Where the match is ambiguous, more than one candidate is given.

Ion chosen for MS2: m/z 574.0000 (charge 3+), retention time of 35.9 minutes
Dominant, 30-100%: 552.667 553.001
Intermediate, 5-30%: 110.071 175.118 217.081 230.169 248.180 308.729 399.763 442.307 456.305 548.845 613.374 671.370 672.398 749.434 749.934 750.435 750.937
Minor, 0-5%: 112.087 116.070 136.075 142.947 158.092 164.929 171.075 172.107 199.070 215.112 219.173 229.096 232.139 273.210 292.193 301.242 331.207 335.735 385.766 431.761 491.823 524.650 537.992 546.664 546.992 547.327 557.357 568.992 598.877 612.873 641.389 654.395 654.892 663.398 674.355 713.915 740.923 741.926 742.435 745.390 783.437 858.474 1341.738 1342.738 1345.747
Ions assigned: 175.12 y1, 232.14 y2, 331.21 y3, 674.36 y6, 745.39 y7, 858.47 y8, 672.40 y10^2+, 431.76 b3^2+, 158.09 y1-17, 215.11 y2-17, 663.40 y10-18^2+, 552.67 prec-64^3+, 112.09 R-17 immonium, 230.17 whole tag, 553.00 prec-64^3+ iso1
Peptide: [TMT6plex]-M[Oxidation]K[TMT6plex]QLANQTVGR - 0.90
Modified residues: a TMT 6/10/11-plex tag on the N-terminus, oxidation on M1 and a TMT 6/10/11-plex tag on K2 | Precursor mass error: -5.0 ppm | Explained intensity: 54% | Protein match: Rho GTPase-activating protein 17 (Arhgap17, Q3UIA2) | Organism: Mus musculus | Observed mass: 1718.978 Da | Stretches of unproven order: K2-Q3, N6-T8

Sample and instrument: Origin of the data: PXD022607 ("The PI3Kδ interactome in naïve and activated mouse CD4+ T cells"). Species sampled: Mus musculus. Sample conditions: material: CD4+ T cell blasts; extract: streptavidin affinity purification; mixed: p110δ-AviTag vs control pull-down, unstimulated vs TCR-stimulated. Proteins were digested with trypsin. Acquired on Q Exactive Plus with HCD.